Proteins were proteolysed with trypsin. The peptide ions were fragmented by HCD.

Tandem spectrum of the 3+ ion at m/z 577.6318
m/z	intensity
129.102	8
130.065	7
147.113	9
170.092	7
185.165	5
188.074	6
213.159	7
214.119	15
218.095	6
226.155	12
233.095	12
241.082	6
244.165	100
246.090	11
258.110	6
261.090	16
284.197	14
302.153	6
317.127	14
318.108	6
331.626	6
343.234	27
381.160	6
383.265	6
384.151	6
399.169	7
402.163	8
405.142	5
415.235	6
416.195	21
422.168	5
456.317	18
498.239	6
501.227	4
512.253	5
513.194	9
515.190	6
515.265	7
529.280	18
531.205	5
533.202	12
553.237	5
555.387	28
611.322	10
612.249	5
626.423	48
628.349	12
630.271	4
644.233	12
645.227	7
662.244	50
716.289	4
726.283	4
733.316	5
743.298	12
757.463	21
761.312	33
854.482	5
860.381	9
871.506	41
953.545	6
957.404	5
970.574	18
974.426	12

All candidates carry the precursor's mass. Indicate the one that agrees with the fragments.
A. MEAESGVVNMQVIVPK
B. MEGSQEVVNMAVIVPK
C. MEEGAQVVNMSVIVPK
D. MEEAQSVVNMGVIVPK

Choice B (MEGSQEVVNMAVIVPK).

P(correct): 99%
Labelled peaks: 244.17 = y2; 662.24 = b6; 626.42 = y6; 871.51 = y8; 761.31 = b7; 555.39 = y5; 343.23 = y3; 757.46 = y7; 416.20 = int(VNMA); 456.32 = y4; 970.57 = y9; 261.09 = b2; 214.12 = int(VN); 317.13 = int(NMA); 284.20 = int(AVI); 974.43 = b9; 743.30 = b7-18; 226.16 = y2-18; 233.10 = a2; 644.23 = b6-18; 533.20 = b5; 246.09 = int(NM); 860.38 = b8; 147.11 = y1; 402.16 = int(EGSQ); 129.10 = y1-18; 213.16 = int(VI); 953.55 = y9-17; 302.15 = int(MAV); 318.11 = b3; 258.11 = int(QE); 218.10 = int(NM-28); 415.24 = int(MAVI); 515.19 = b5-18; 383.27 = int(AVIV); 957.40 = b9-17; 405.14 = b4; 854.48 = y8-17; 733.32 = a7; 185.17 = int(VI-28)